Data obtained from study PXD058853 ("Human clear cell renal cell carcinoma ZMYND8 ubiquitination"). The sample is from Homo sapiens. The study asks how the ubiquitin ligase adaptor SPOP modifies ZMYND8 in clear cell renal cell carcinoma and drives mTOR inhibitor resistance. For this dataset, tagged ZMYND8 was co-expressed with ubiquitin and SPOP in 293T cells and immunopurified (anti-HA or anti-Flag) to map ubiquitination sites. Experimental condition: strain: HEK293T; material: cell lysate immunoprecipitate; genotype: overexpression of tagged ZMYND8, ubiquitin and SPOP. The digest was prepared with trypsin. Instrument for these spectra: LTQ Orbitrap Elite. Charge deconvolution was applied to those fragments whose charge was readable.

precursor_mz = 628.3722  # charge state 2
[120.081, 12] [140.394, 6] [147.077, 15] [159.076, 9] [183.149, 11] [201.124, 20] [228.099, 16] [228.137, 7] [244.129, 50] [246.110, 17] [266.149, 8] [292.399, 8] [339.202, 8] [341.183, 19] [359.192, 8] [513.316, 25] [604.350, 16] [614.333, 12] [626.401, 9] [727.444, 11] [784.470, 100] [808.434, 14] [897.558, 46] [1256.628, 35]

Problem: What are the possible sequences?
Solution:
1) SASLLGTLPIGAR [very high]

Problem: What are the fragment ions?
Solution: y5 513.316; y6 626.401; y7 727.444; y8 784.470; y9 897.558; b2 159.076; b3 246.110; b4 359.192; b3-H2O 228.099; b4-H2O 341.183; internal SL 201.124; internal PIGA 339.202

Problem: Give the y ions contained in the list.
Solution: y5, y6, y7, y8 and y9.

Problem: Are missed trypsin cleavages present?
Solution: Missed cleavages: none.